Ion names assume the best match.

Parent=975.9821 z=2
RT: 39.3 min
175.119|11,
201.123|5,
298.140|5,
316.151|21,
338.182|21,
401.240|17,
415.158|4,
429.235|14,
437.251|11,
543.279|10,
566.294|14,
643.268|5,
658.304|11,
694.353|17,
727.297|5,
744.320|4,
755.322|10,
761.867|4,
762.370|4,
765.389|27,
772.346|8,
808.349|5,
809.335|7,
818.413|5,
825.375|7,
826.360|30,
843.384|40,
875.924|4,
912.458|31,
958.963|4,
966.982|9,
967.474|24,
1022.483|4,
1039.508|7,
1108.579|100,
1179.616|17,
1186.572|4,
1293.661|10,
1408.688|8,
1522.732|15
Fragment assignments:
y1: 175.119
y2: 338.182
y3: 437.251
y4: 566.294
y5: 694.353
y6: 765.389
y7: 912.458
y9: 1108.579
y10: 1179.616
y11: 1293.661
y12: 1408.688
y13: 1522.732
y13^2: 761.867
y14^2: 818.413
y15^2: 875.924
b2: 201.123
b3: 316.151
b4: 429.235
b5: 543.279
b6: 658.304
b7: 772.346
b8: 843.384
b10: 1039.508
b11: 1186.572
b3-18: 298.140
b7-17: 755.322
b8-18: 825.375
b8-17: 826.360
b10-17: 1022.483
a4: 401.240
p-18^2: 966.982
p-17^2: 967.474
int(NDNA): 415.158
y13^2 iso1: 762.370
First choice: VTDINDNAPVFAQEVYR
Estimated confidence: 0.99
Modified residues: none
Calculated mass: 1949.9483 Da
Matched intensity: 95%
Cleavages seen: 14 of 16
Order taken from the database: V1-T2, P9-V10

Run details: The sample: run type: standard. Fragment ions were generated by HCD. These are synthetic peptides, not a digest.